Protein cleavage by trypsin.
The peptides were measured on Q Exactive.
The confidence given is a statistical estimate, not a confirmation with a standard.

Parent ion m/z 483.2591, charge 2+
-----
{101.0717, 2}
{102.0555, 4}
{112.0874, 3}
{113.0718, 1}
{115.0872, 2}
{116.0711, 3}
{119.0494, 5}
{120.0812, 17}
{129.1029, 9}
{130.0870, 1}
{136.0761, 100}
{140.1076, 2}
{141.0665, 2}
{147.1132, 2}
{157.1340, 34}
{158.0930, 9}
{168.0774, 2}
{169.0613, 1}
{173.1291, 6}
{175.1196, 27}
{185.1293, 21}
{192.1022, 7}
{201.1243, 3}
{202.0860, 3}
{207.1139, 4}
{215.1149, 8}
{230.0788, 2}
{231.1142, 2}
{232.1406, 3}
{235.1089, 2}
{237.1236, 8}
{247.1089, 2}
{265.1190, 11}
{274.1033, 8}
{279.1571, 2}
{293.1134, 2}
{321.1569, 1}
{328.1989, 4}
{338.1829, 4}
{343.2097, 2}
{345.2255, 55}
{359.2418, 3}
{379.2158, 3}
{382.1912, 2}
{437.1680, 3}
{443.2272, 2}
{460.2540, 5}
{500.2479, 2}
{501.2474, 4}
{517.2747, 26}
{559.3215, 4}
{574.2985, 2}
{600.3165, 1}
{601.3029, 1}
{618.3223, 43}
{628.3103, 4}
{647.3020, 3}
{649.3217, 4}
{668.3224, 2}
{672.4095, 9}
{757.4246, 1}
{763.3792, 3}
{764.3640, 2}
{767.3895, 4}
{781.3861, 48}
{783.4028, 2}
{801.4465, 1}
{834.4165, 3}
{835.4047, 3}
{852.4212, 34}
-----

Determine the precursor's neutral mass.
964.504 Da. Working: subtract the proton mass 1.00728 from the m/z, then multiply by 2.

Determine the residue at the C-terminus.
Arginine (R)

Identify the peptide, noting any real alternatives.
#1 IAYTGDLGR	0.99

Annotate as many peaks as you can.
175.1196 y1, 232.1406 y2, 345.2255 y3, 460.2540 y4, 517.2747 y5, 618.3223 y6, 781.3861 y7, 852.4212 y8, 185.1293 b2, 158.0930 y1-NH3, 215.1149 y2-NH3, 328.1989 y3-NH3, 443.2272 y4-NH3, 500.2479 y5-NH3, 600.3165 y6-H2O, 763.3792 y7-H2O, 764.3640 y7-NH3, 382.1912 y7-H2O(2+), 834.4165 y8-H2O, 835.4047 y8-NH3, 157.1340 a2, 207.1139 internal AY-CO, 235.1089 internal AY, 237.1236 internal YT-CO, 247.1089 internal YT-H2O, 265.1190 internal YT, 274.1033 internal TGD, 437.1680 internal YTGD, 112.0874 imm R-NH3, 136.0761 imm Y